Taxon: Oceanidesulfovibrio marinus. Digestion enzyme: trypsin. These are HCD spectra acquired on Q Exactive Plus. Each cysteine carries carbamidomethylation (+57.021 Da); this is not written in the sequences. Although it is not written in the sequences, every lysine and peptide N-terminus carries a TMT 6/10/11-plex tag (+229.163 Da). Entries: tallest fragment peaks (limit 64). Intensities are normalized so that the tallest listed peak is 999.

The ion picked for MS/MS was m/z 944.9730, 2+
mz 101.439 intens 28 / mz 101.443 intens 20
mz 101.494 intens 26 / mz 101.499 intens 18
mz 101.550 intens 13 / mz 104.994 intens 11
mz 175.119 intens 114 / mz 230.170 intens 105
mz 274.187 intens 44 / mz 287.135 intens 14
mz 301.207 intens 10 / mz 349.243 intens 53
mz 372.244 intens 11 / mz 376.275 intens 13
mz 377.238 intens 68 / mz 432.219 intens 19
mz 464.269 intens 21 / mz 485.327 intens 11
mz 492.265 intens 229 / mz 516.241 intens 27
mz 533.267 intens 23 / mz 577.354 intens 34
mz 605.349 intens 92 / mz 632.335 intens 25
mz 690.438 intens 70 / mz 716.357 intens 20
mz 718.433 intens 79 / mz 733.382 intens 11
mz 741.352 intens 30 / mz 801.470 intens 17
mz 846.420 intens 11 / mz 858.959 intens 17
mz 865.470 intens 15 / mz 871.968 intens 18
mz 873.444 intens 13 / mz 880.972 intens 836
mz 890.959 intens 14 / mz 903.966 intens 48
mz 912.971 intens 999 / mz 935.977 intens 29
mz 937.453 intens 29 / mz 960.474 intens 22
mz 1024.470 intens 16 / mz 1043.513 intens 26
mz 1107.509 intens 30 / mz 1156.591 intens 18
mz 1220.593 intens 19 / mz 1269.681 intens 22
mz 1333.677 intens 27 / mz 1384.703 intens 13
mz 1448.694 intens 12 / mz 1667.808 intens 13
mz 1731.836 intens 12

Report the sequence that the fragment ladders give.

The precursor is at m/z 944.9730, its charge is 2+, and its neutral mass is 1887.931 Da.

In the y series, reading runs from the C-terminus and begins at water plus a proton (19.018):
y1 175.119: +156.101 = R
y3 432.219: +257.100 = a gap that may be A + W, or C(+57.02) + P, or E + Q (this step gives no order)
y4 533.267: +101.048 = T
y5 632.335: +99.068 = V
y6 733.382: +101.047 = T
y 1024.470: +291.088 = a gap that may be C(+57.02) + M (this step gives no order)
Step from the final y ion to the whole peptide (MH+): 864.47 = a stretch of undetermined residues

The b series is read from the N-terminus and starts from a proton (1.007):
b1 377.238: +376.231 = F with the terminal +229.16
b2 492.265: +115.027 = D
b3 605.349: +113.084 = L/I
b4 718.433: +113.084 = L/I
b5 865.470: +147.037 = M(+15.99)

Reading, N- to C-terminus: FDLLM(+15.99)[291.088 Da]TVT[257.100 Da]R (unresolved stretches are given as masses). Leu and Ile weigh the same, so both are written L.

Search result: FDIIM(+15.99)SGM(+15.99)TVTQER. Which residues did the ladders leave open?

291.088 Da is SGM(+15.99), whose residues add up to 291.089.
257.100 Da is QE, whose residues add up to 257.101.
The peptide's calculated mass is 1887.927 Da.

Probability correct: 99%
Peaks accounted for: 175.119 y1 | 230.170 whole tag | 287.135 y2-NH3 | 349.243 a1 | 377.238 b1 | 432.219 y3 | 464.269 a2 | 492.265 b2 | 516.241 y4-NH3 | 533.267 y4 | 577.354 a3 | 605.349 b3 | 632.335 y5 | 690.438 a4 | 716.357 y6-NH3 | 718.433 b4 | 733.382 y6 | 801.470 b5-CH4SO | 865.470 b5 | 873.444 y8-CH4SO | 912.971 p-CH4SO^2 | 960.474 y9-CH4SO | 1024.470 y9 | 1107.509 y10-CH4SO | 1220.593 y11-CH4SO | 1333.677 y12-CH4SO | 1448.694 y13-CH4SO